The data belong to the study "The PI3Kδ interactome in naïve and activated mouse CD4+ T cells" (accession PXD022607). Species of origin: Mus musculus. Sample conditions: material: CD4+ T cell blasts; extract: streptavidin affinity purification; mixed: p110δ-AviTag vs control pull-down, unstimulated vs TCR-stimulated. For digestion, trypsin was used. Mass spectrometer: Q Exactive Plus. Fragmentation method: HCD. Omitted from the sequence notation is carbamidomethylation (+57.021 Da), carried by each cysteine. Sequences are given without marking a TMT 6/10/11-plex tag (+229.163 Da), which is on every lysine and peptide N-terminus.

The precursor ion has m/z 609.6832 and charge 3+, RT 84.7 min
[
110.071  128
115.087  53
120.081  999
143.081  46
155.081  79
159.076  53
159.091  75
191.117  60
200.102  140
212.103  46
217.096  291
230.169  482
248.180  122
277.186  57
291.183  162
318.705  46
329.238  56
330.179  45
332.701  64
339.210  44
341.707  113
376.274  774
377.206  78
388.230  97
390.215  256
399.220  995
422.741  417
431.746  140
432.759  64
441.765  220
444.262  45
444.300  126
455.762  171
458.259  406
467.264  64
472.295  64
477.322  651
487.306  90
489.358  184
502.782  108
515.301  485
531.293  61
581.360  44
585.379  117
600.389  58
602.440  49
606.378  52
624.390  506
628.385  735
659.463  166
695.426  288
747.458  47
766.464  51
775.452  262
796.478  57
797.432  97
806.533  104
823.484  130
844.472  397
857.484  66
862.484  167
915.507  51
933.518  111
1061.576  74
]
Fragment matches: imm F (120.081); y1 (376.274); b4 (628.385); y2 (477.322); y3 (624.390); b3 (515.301); tag ion (230.169); b6-H2O (844.472); y4 (695.426); b5 (775.452); b6 (862.484); AAG internal (200.102); y6 (823.484); b7 (933.518); a3 (487.306); b9 (1061.576); a4 (600.389); b1 (329.238); SA internal (159.076); AA-CO internal (115.087); y3-H2O (606.378); y5 (766.464); b7-H2O (915.507); a5 (747.458); AA internal (143.081); y4-H2O^2+ (339.210)
Plausible peptides: {"VGEIFSAAGAAFTK": "99%"}
Modifications: only the fixed ones
Intensity explained: 55%
Bond coverage: 12 of 13
From protein: BPTF-associated chromatin complex component 1 (Bacc1, Q9DCT6)
Position in protein: 8-21
Protein's organism: Mus musculus
Precursor neutral mass: 1826.028 Da
Residues whose order the peaks leave open: G2-E3